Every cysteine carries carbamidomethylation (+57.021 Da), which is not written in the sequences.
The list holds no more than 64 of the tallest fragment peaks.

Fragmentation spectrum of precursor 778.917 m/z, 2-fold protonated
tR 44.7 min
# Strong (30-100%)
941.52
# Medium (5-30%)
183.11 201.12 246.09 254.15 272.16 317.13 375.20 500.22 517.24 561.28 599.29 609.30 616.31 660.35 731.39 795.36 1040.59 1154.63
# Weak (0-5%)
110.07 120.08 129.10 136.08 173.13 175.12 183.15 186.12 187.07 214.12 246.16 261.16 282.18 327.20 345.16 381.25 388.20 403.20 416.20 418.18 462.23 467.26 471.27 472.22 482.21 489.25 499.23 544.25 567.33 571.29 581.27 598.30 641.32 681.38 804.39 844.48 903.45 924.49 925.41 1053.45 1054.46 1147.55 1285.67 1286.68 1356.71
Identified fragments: 129.10 y1-H2O, 173.13 a2, 183.11 b2-H2O, 186.12 y2-H2O, 201.12 b2, 214.12 int(NV), 246.09 int(MN), 254.15 b3-H2O, 261.16 y3, 272.16 b3, 282.18 int(PIA), 317.13 int(AMN), 345.16 int(MNV), 375.20 y4, 381.25 int(VPIA), 403.20 b4, 416.20 int(AMNV), 418.18 int(TAMN), 471.27 y9^2, 489.25 a5, 499.23 b5-H2O, 500.22 b5-NH3, 517.24 b5, 544.25 y5-NH3, 561.28 y5, 567.33 int(PIAVW), 598.30 b6-H2O, 599.29 b6-NH3, 616.31 b6, 660.35 y6, 681.38 int(PIAVWN), 731.39 y7, 844.48 y8, 924.49 y9-NH3, 941.52 y9, 1040.59 y10, 1154.63 y11, 1285.67 y12, 1286.68 y12 M+1, 1356.71 y13
Interpretation: VTAMNVPIAVWNGGK 99%
Mods: none; Molecular formula: C70H113N19O19S; Intensity explained: 80%; Backbone bonds with an ion: 11 of 14; Source protein: Gastric triacylglycerol lipase (LIPF, P07098); Protein's organism: Homo sapiens; Order not fixed by the main ion series: V1-T2, G13-K15

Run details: The analysed material came from Homo sapiens. Precursor fragmentation: HCD.